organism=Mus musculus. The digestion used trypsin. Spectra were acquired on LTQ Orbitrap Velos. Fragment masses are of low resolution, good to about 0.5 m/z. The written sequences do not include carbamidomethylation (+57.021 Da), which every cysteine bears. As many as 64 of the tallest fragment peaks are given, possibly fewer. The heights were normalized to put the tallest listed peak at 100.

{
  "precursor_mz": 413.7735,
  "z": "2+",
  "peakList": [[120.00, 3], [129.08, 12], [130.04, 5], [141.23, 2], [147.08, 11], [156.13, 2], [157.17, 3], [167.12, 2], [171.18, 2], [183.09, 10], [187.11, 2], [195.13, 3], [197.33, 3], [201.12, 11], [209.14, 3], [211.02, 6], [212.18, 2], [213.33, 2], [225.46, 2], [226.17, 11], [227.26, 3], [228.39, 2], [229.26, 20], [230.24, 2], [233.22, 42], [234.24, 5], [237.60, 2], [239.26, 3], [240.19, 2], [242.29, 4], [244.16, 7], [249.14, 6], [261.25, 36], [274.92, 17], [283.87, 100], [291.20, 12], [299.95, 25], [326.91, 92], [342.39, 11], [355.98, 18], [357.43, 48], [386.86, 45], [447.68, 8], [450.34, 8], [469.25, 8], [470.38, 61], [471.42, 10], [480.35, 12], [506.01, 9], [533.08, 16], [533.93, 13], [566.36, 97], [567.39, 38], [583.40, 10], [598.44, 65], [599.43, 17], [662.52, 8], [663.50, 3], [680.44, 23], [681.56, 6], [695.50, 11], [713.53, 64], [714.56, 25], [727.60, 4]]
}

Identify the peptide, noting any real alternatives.
- IDKPILK (confidence 85%)
- KVEIIPK (confidence 10%)

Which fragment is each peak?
[(598.44, "y5"), (713.53, "y6"), (470.38, "y4"), (357.43, "y6²⁺ or b3"), (714.56, "y6 isotope"), (299.95, "y5²⁺"), (680.44, "b6"), (229.26, "b2"), (599.43, "y5 isotope"), (129.08, "y1-H2O"), (201.12, "a2"), (147.08, "y1"), (695.50, "y6-H2O"), (471.42, "y4 isotope"), (662.52, "b6-H2O"), (681.56, "b6 isotope"), (242.29, "y2-H2O")]